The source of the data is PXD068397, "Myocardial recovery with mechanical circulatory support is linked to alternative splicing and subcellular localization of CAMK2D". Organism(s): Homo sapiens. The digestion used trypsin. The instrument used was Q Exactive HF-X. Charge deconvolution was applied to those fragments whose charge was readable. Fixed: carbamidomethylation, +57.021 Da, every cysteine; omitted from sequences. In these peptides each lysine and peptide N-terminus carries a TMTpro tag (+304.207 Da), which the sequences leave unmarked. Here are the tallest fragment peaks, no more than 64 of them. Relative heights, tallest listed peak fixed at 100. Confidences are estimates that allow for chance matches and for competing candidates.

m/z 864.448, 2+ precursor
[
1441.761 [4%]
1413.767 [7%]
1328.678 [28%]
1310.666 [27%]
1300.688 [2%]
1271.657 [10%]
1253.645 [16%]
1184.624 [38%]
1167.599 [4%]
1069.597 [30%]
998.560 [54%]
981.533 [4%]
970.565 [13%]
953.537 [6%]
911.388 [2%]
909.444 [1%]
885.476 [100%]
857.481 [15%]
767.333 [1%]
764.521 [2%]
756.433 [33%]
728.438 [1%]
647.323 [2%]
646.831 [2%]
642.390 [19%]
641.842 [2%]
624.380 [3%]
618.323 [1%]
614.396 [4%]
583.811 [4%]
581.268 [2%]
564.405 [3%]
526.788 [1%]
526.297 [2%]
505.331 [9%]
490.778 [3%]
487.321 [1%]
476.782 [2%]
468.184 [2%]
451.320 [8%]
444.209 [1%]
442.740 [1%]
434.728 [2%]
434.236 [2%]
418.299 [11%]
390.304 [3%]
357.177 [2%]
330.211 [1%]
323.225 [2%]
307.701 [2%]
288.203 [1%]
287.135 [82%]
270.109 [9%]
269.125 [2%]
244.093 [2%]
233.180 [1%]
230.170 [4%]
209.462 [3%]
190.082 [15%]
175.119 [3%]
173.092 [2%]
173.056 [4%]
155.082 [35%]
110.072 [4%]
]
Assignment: LSHNELADSGIPGN
Probability: 0.99
Formula: C67[13C]7H119N19[15N]2O26
Calculated mass: 1726.8811 Da
Share of listed intensity explained: 90%
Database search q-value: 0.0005
Source protein: Lumican (LUM, P51884)
Observed mass: 1726.881 Da
Specificity: one end was not made by the enzyme
Peak identities:
* 885.476 = b5
* 287.135 = y3
* 998.560 = b6
* 1184.624 = b8
* 155.082 = int. PG
* 756.433 = b4
* 1069.597 = b7
* 1328.678 = b10
* 1310.666 = b10-18
* 642.390 = b3
* 1253.645 = b9-18
* 190.082 = y2
* 857.481 = a5
* 970.565 = a6
* 418.299 = b1
* 1271.657 = b9
* 270.109 = y3-17
* 505.331 = b2
* 1413.767 = a11
* 1441.761 = b11
* 614.396 = a3
* 1167.599 = b8-17
* 981.533 = b6-17
* 583.811 = b8-18(2+)
* 173.056 = y2-17
* 110.072 = immonium H
* 390.304 = a1
* 624.380 = b3-18
* 244.093 = int. NE
* 526.297 = b7-18(2+)
* 1300.688 = a10
* 269.125 = y3-18
* 357.177 = int. NEL
* 468.184 = int. SHNE
* 526.788 = b7-17(2+)
* 487.321 = b2-18
* 728.438 = a4